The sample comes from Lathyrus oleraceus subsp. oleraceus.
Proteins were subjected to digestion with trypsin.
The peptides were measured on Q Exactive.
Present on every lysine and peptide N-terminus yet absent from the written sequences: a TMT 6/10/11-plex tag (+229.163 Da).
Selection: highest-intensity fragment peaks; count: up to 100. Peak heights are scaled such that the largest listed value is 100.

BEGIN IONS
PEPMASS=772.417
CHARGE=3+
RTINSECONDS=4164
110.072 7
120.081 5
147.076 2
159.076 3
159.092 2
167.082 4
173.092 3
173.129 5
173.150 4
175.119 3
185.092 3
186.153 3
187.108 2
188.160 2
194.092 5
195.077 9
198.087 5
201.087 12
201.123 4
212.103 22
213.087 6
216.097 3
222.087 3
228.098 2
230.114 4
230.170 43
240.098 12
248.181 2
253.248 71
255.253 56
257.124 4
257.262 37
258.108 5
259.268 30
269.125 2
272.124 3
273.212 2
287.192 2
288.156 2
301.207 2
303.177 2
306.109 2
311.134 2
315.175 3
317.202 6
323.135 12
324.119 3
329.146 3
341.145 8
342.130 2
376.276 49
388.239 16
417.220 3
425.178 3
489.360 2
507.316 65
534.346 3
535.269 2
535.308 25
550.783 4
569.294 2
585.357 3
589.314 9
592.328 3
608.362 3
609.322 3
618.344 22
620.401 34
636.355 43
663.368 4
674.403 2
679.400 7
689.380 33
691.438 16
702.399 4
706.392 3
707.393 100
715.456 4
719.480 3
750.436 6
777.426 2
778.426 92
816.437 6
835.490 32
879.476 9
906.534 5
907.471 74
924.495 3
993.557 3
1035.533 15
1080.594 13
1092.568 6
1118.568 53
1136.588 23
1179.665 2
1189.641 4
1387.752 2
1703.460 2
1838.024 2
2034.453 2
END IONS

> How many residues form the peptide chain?
19 residues in total.

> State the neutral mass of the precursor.
2314.229 Da, i.e. (m/z − 1.00728) × 3.

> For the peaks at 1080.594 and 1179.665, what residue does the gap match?
Peak-to-peak difference 99.071; matches valine (V), residue mass 99.068.

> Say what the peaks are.
376.276 = y(1) +K | 507.316 = y(2) +M | 620.401 = y(3) +I | 691.438 = y(4) +A | 835.490 = y(6) +GS | 906.534 = y(7) +A | 993.557 = y(8) +S | 1080.594 = y(9) +S | 1179.665 = y(10) +V | 317.202 = b(1) +S | 388.239 = b(2) +A | 535.308 = b(3) +F | 636.355 = b(4) +T | 707.393 = b(5) +A | 778.426 = b(6) +A | 907.471 = b(7) +E | 1035.533 = b(8) +Q | 1136.588 = b(9) +T | 618.344 = b(4)-18 | 689.380 = b(5)-18 | 1118.568 = b(9)-18 | 608.362 = a(4) | 679.400 = a(5) | 750.436 = a(6) | 879.476 = a(7) | 159.076 = internal-SA | 173.092 = internal-TA | 173.129 = internal-TV-28 | 187.108 = internal-VS | 198.087 = internal-SAG-18 | 201.087 = internal-AE | 201.123 = internal-TV | 212.103 = internal-QT-18 | 216.097 = internal-SAG | 230.114 = internal-QT | 240.098 = internal-EQ-18 | 258.108 = internal-EQ | 272.124 = internal-AAE | 288.156 = internal-TVS | 311.134 = internal-AEQ-18 | 329.146 = internal-AEQ | 120.081 = imm(F) | 230.170 = tag ion

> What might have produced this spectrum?
SAFTAAEQTVSSAGSAIMK (99%)

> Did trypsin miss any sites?
None present.

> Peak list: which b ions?
b1, b2, b3, b4, b5, b6, b7, b8 and b9.